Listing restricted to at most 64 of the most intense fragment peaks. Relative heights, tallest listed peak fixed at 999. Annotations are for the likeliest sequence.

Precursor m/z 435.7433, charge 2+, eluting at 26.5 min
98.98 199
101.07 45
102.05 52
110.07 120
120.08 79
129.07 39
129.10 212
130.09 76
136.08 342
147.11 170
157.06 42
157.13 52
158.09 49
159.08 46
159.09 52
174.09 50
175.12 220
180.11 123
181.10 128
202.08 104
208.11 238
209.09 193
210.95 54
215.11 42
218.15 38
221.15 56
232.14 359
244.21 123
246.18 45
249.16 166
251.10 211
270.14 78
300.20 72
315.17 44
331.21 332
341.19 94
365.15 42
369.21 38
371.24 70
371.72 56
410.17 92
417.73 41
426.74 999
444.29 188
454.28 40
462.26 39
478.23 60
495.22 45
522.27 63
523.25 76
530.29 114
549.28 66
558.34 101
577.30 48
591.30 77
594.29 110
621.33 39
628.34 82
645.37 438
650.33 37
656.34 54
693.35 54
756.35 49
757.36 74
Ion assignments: y1 +R 175.12, y2 +G 232.14, y3 +V 331.21, y4 +I 444.29, y5 +N 558.34, y6 +S 645.37, y7 2+ +P 371.72, y1-NH3 158.09, y2-NH3 215.11, y6-NH3 628.34, b2-H2O 208.11, b2-NH3 209.09, b4-NH3 410.17, b5-H2O 522.27, b5-NH3 523.25, b6-H2O 621.33, a1 101.07, p-H2O 2+ 426.74, int(SN-CO) 174.09, int(SN) 202.08, int(SNI) 315.17
Call: QPSNIVGR
Chance of being right: 0.99
Modified residues: none | Molecular formula: C36H63N13O12 | Matched intensity: 51% | Backbone bonds with an ion: 7 of 7 | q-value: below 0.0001

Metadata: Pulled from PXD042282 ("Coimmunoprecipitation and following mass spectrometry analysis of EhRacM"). Species: Entamoeba histolytica HM-1:IMSS. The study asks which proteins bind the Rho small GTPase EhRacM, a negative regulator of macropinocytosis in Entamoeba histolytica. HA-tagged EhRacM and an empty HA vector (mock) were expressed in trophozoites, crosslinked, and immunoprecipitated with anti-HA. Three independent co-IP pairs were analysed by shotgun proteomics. Conditions of this sample: strain: HM-1:IMSS; material: trophozoites; genotype: empty vector (pEhEx-HA mock); treatment: DSP crosslinking; medium: BIS medium; extract: anti-HA co-immunoprecipitation eluate. Digestion of the proteins employed trypsin. Note that the instrument was Orbitrap Fusion Lumos.